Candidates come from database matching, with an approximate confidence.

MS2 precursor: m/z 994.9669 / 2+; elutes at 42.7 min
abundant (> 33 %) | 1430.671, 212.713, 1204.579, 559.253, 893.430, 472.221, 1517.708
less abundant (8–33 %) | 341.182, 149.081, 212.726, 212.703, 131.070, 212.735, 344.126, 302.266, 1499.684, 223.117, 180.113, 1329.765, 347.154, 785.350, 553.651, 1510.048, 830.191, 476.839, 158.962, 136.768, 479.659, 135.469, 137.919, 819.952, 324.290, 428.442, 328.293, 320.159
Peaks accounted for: y8 (893.430), y11 (1204.579), y13 (1430.671), y14 (1517.708), b3 (344.126), b4 (472.221), b5 (559.253), b7 (785.350), y14-H2O (1499.684), int. PDK (341.182)
Call: MPDKSPEPVDTTSETQAR, highly likely, 90%
PTMs: none | Formula: C81H133N23O33S | Calculated mass: 1987.9157 Da | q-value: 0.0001 | Source protein: Proliferation marker protein Ki-67 (Mki67, E9PVX6) | Neutral mass: 1987.919 Da | Residues the ladder does not order: M1-D3, P6-E7, P8-D10, T11-R18

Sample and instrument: Material from Mus musculus was analysed. The sample: strain: AML12; material: hepatocyte cell line cells; genotype: doxycycline-inducible Uhrf2-BioID; treatment: doxycycline + MG-132; dose: doxycycline 10 ug/ml, MG-132 5 uM; medium: DMEM, 10% FBS, 1% penicillin/streptomycin, 50 uM biotin; extract: streptavidin pull-down of biotinylated proteins. Digest: trypsin. Instrument = Q Exactive HF.